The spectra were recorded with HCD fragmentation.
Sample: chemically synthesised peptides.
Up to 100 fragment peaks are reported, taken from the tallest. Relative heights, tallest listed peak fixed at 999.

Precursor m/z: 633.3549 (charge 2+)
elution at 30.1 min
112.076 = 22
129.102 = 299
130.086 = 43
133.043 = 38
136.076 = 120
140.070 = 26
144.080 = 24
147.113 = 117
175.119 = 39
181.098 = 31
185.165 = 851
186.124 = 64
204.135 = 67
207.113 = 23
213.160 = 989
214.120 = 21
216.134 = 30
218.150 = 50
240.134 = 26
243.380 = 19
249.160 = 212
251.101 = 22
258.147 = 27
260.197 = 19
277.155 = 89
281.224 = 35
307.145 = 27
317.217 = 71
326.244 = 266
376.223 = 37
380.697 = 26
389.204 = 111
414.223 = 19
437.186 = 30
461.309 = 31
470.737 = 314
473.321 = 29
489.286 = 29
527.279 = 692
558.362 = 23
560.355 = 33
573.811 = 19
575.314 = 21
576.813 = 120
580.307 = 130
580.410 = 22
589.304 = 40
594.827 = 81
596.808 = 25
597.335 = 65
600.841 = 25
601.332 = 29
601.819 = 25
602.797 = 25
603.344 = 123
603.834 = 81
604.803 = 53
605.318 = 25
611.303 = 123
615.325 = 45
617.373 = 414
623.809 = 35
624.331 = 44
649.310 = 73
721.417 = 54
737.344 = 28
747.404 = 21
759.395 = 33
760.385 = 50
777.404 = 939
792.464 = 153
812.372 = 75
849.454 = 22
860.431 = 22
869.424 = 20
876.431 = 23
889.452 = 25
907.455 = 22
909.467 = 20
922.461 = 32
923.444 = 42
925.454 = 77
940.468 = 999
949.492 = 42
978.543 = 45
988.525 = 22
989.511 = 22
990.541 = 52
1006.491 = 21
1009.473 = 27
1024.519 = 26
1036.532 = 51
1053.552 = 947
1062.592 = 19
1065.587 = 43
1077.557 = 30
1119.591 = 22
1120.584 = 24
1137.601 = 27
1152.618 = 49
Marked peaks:
- y1-H2O+, 129.102
- y1-NH3+, 130.086
- immonium C(cam), 133.043
- immonium Y, 136.076
- y1+, 147.113
- a2+, 185.165
- y2-H2O+, 186.124
- y2+, 204.135
- b2+, 213.160
- internal LY-CO, 249.160
- internal LY, 277.155
- y3+, 317.217
- b3+, 326.244
- internal VLY, 376.223
- y7++, 389.204
- internal LYC(cam), 437.186
- y8++, 470.737
- y4+, 473.321
- y9++, 527.279
- y5+, 560.355
- y10++, 576.813
- y6+, 617.373
- y7-H2O+, 759.395
- y7+, 777.404
- y8-H2O+, 922.461
- y8-NH3+, 923.444
- y8+, 940.468
- b8+, 949.492
- y9-NH3+, 1036.532
- y9+, 1053.552
- b10+, 1119.591
- y10+, 1152.618
Candidates, best first:
1) LVLYC(cam)GSRLGK (0.99)
Mods: carbamidomethylation on C5
Matched intensity: 76%
Order taken from the database: none